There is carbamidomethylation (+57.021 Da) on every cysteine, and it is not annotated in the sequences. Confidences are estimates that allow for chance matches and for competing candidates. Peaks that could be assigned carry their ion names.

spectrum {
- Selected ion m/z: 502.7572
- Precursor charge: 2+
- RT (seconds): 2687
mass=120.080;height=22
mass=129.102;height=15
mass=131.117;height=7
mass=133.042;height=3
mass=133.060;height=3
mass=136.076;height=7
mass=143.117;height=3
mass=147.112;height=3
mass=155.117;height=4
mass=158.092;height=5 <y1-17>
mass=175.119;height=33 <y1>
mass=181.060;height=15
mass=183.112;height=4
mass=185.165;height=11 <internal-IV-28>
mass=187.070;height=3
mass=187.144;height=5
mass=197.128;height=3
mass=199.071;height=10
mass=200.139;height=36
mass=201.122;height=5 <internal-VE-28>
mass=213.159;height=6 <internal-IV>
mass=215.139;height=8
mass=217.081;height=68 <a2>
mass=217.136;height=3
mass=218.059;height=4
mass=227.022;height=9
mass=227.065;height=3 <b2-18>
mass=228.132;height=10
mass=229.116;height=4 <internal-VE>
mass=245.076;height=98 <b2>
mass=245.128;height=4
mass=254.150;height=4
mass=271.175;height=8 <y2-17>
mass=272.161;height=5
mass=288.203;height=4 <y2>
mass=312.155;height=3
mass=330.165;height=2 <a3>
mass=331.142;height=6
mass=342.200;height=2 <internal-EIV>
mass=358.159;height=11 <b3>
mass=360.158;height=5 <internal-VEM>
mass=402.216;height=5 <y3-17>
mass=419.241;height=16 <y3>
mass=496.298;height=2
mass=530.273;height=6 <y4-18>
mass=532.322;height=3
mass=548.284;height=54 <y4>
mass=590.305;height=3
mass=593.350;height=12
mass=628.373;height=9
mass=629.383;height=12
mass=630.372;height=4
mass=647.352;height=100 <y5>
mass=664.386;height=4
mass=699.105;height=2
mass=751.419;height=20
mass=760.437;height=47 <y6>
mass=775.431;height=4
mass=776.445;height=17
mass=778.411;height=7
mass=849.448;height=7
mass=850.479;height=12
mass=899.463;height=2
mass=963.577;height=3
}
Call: DEIVEMIR
Assignment confidence: 0.99
Lower-ranked matches: none in contention
Modified residues: none; Theoretical neutral mass: 1003.5008 Da; Precursor mass error: -1.0 ppm; Cleavages seen: 6 of 7; Protein: Unconventional myosin-XVIIIa (MYO18A, Q92614); Location: 290-297; Protein's organism: Homo sapiens; Order taken from the database: D1-E2

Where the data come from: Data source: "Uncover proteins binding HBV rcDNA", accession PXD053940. Source species: Homo sapiens. The proteins underwent trypsin digestion. How were the spectra acquired? On Orbitrap Exploris 480, using HCD.